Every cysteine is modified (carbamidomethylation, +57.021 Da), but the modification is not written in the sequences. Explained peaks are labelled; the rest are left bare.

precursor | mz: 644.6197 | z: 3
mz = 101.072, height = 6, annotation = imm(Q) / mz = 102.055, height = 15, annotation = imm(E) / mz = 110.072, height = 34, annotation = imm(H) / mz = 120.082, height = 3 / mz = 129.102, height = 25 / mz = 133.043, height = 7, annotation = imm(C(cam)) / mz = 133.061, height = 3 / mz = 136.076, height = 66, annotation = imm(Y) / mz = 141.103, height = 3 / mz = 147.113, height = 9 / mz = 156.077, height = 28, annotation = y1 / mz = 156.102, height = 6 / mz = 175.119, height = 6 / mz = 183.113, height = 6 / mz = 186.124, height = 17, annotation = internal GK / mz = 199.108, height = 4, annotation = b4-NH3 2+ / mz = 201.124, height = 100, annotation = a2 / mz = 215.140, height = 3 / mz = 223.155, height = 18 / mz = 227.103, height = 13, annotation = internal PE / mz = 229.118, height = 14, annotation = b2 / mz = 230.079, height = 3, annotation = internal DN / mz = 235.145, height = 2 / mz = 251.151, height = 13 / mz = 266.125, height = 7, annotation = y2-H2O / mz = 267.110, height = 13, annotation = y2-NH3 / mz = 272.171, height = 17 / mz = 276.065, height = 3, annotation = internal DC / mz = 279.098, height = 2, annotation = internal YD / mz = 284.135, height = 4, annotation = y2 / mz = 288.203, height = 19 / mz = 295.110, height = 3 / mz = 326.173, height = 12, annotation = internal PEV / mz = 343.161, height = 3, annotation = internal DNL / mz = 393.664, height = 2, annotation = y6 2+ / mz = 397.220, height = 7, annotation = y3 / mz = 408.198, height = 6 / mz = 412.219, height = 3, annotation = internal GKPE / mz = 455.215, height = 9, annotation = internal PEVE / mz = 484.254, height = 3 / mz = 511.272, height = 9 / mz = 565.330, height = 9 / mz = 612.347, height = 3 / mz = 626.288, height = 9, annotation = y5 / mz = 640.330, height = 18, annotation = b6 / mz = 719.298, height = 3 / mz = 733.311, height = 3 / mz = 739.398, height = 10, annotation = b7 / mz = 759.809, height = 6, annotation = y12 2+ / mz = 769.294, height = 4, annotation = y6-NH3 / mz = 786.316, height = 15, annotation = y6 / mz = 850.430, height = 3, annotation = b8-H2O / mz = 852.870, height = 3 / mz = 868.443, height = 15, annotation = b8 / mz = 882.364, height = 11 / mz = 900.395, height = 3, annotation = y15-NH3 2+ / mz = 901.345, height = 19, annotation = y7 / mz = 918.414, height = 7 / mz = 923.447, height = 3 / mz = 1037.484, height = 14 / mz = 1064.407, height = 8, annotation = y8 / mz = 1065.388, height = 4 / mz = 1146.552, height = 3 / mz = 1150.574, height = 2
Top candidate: DIGKPEVEYDCDNLQH 99%
Molecular formula: C81H122N22O31S
Precursor mass error: +0.3 ppm
From protein: E3 ubiquitin-protein ligase TRIM33 (TRIM33, Q9UPN9)
Organism: Homo sapiens
Precursor neutral mass: 1930.837 Da

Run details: The specimen is from Homo sapiens. Sample conditions: strain: MCF7; material: cell line. Fragmentation mode: HCD.